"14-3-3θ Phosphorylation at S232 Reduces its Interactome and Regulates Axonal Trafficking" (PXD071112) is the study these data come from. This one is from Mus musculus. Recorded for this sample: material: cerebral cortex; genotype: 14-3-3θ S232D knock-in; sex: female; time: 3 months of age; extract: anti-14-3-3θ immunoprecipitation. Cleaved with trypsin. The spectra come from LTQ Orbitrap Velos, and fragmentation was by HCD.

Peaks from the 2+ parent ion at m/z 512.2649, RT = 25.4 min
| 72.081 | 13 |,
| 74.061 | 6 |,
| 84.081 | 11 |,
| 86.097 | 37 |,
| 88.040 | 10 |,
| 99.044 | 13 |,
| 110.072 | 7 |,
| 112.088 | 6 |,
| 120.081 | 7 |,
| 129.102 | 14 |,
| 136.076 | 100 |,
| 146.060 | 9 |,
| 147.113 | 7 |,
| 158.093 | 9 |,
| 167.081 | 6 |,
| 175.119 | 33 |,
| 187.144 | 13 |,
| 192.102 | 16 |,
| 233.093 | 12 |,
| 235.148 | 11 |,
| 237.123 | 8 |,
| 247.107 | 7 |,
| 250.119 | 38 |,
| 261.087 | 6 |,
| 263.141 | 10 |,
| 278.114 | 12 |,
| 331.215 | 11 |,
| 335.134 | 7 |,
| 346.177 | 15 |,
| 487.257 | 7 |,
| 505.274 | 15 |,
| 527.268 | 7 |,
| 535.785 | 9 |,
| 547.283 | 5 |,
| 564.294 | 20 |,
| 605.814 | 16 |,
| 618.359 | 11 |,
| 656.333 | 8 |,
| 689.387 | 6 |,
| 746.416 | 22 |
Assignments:
175.119 y1
505.274 y5
618.359 y6
746.416 y8
278.114 b2
335.134 b3
158.093 y1-NH3
261.087 b2-NH3
250.119 a2
72.081 immonium V
86.097 immonium L/I
112.088 immonium R-NH3
136.076 immonium Y
Suggested sequence: NYGALSSGVR, probability 0.99
Modified residues: none | Theoretical neutral mass: 1022.5145 Da | Mass error: +0.7 ppm | Bonds covered: 5 of 9 | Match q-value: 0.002 | Precursor neutral mass: 1022.515 Da | Termini: one end was not made by the enzyme